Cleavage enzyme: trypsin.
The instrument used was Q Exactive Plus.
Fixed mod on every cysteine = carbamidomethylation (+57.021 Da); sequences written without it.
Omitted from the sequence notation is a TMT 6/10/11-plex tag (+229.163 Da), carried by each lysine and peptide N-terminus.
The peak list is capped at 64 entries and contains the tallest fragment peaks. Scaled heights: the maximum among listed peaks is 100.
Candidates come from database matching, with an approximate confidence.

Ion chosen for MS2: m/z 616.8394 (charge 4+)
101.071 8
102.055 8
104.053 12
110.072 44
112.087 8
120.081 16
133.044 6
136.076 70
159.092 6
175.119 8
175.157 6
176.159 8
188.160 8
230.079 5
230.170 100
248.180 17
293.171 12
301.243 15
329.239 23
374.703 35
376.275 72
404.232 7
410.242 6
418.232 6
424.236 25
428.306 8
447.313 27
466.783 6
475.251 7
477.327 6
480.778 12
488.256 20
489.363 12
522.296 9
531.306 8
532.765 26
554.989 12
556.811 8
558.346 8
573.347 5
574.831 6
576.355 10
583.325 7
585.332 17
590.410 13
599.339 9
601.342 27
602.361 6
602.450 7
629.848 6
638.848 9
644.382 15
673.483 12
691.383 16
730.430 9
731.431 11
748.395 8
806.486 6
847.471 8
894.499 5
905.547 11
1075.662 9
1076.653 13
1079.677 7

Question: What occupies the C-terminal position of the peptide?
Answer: Lysine, symbol K.

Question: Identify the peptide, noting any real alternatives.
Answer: FAHYVITSQVVNNADEAK
Confidence: 99%

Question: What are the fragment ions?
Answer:
* 230.17 = cleaved tag
* 376.28 = y1
* 136.08 = Imm-Y
* 110.07 = Imm-H
* 374.70 = b4²⁺
* 447.31 = y2
* 424.24 = b5²⁺
* 585.33 = b3
* 120.08 = Imm-F
* 691.38 = y4
* 480.78 = b6²⁺
* 293.17 = b3²⁺
* 576.36 = y3
* 522.30 = b7-H2O²⁺
* 638.85 = b9²⁺
* 748.40 = b4
* 101.07 = Imm-Q
* 531.31 = b7²⁺
* 102.06 = Imm-E
* 558.35 = y3-H2O
* 847.47 = b5
* 629.85 = b9-H2O²⁺

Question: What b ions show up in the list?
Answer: b3, b4, b5, b6, b7 and b9.

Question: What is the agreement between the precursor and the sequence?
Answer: The deviation from the calculated m/z of 616.8364 is +4.9 ppm.